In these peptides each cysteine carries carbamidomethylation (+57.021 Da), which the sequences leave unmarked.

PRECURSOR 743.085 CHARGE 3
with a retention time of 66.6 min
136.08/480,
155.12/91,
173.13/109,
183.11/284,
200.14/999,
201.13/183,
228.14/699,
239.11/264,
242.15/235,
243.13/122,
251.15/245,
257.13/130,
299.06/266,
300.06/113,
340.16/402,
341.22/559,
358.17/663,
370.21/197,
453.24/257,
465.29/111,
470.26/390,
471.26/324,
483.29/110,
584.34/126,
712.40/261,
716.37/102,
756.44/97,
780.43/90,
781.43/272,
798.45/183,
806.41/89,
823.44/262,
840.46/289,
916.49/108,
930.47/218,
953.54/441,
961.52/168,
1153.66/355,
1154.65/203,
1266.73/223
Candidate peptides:
1) NLLEVQTYISILQQIIHTT | near certain
Matched intensity: 84%
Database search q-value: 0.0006
From protein: Filensin (BFSP1, Q12934)
Measured neutral mass: 2226.233 Da
Matched peaks:
136.08/480 immonium Y,
155.12/91 unknown,
173.13/109 int. IS-CO,
183.11/284 int. IS-H2O,
200.14/999 a2,
201.13/183 int. IS,
228.14/699 b2,
239.11/264 int. HT,
242.15/235 int. LQ,
243.13/122 int. LE,
251.15/245 int. IH,
257.13/130 int. QQ,
299.06/266 unknown,
300.06/113 unknown,
340.16/402 y3-H2O,
341.22/559 b3,
358.17/663 y3,
370.21/197 int. LQQ,
453.24/257 b4-NH3,
465.29/111 unknown,
470.26/390 b4,
471.26/324 y4,
483.29/110 int. ILQQ,
584.34/126 y5,
712.40/261 y6,
716.37/102 unknown,
756.44/97 unknown,
780.43/90 b7-H2O,
781.43/272 unknown,
798.45/183 b7,
806.41/89 unknown,
823.44/262 y7-NH3,
840.46/289 y7,
916.49/108 unknown,
930.47/218 unknown,
953.54/441 y8,
961.52/168 b8,
1153.66/355 y10,
1154.65/203 unknown,
1266.73/223 y11

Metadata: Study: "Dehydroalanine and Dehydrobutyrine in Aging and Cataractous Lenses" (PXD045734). Sample origin: Homo sapiens. Proteins were subjected to digestion with trypsin. Fragmentation was carried out by HCD, with Q Exactive as the instrument.